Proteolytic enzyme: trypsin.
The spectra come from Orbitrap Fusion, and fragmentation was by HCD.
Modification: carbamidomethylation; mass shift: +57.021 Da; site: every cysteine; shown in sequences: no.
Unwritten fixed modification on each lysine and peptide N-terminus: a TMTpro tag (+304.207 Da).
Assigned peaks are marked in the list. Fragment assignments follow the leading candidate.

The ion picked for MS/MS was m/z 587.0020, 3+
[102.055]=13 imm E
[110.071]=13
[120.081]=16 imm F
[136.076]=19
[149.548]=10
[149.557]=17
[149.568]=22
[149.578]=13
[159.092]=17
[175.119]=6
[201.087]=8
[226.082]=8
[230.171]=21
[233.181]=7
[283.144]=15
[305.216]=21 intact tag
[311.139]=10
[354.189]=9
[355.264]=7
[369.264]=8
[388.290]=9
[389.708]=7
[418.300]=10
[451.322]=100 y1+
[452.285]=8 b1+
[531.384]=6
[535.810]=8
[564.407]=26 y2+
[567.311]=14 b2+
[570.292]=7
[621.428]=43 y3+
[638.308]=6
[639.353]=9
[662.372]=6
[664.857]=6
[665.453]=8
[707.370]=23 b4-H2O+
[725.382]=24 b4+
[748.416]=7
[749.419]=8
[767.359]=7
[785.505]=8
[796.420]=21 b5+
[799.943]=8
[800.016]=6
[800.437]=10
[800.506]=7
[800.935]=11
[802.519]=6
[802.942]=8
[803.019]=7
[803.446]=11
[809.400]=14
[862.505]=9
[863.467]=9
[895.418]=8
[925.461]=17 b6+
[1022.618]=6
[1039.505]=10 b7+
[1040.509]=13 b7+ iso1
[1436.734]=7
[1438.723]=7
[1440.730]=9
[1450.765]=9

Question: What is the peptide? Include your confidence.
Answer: FDASAENVGIK (99%)